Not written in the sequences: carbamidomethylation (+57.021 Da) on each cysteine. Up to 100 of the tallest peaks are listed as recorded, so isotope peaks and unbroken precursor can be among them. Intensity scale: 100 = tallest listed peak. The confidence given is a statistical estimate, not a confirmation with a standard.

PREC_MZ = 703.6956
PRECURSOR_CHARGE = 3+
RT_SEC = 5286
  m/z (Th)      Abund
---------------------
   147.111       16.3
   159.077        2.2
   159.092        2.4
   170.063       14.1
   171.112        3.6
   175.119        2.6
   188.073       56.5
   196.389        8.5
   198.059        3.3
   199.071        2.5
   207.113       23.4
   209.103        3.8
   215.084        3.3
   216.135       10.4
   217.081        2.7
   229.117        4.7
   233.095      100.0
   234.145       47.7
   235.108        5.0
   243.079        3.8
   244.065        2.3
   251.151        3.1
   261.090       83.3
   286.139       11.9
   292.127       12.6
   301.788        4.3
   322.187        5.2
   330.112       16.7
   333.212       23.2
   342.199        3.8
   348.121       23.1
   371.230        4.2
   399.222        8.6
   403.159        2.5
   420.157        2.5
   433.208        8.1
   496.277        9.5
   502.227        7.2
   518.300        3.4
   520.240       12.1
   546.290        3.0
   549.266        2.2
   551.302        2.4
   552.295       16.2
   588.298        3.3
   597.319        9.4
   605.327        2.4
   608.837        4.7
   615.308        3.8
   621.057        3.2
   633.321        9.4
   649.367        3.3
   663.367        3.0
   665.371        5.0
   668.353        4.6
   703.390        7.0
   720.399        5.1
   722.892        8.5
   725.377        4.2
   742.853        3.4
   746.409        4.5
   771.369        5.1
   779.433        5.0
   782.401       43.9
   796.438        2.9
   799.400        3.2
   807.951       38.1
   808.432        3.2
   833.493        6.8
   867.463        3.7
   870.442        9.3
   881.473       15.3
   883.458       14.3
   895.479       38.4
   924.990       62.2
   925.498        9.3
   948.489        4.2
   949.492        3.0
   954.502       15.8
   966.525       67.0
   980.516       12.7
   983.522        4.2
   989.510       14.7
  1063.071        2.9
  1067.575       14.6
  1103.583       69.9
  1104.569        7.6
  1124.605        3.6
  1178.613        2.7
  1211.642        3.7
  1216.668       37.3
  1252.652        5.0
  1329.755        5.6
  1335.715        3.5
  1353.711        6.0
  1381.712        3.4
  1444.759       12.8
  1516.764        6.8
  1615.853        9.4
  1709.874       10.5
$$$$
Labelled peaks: 147.111 = y1 +K; 234.145 = y2 +S; 333.212 = y3 +V; 496.277 = y4 +Y; 597.319 = y5 +T; 725.377 = y6 +Q; 782.401 = y7 +G; 895.479 = y8 +I; 966.525 = y9 +A; 1103.583 = y10 +H; 552.295 = y10++; 1216.668 = y11 +L; 608.837 = y11++; 1329.755 = y12 +I; 665.371 = y12++; 1444.759 = y13 +D; 722.892 = y13++; 779.433 = y14++ +L; 807.951 = y15++ +G; 881.473 = y16++ +F; 924.990 = y17++ +S; 989.510 = y18++ +E; 261.090 = b2 +ME; 348.121 = b3 +S; 216.135 = y2-H2O; 980.516 = y18-H2O++; 243.079 = b2-H2O; 330.112 = b3-H2O; 233.095 = a2; 171.112 = internal GL; 199.071 = internal ES-H2O; 207.113 = internal SF-CO; 209.103 = internal HA; 217.081 = internal ES; 229.117 = internal LD; 235.108 = internal SF; 251.151 = internal LH; 286.139 = internal GLD; 292.127 = internal SFG; 322.187 = internal LHA; 342.199 = internal LDI; 399.222 = internal GLDI; 433.208 = internal FGLD; 925.498 = y17++ 13C
What it could be:
* MESFGLDILHAIGQTYVSK	99%
Mods: none
Chemical formula: C95H149N23O29S
Theoretical neutral mass: 2108.0612 Da
Explained intensity: 72%
Cleavages seen: 18 of 18
Species: Sordaria macrospora
Measured neutral mass: 2108.065 Da

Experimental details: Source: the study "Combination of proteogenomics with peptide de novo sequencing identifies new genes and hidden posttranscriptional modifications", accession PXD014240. The analysed material came from Sordaria macrospora. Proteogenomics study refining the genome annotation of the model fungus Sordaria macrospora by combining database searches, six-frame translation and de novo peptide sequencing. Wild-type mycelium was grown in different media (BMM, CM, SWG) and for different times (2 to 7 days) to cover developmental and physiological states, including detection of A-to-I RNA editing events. Digestion was done with trypsin.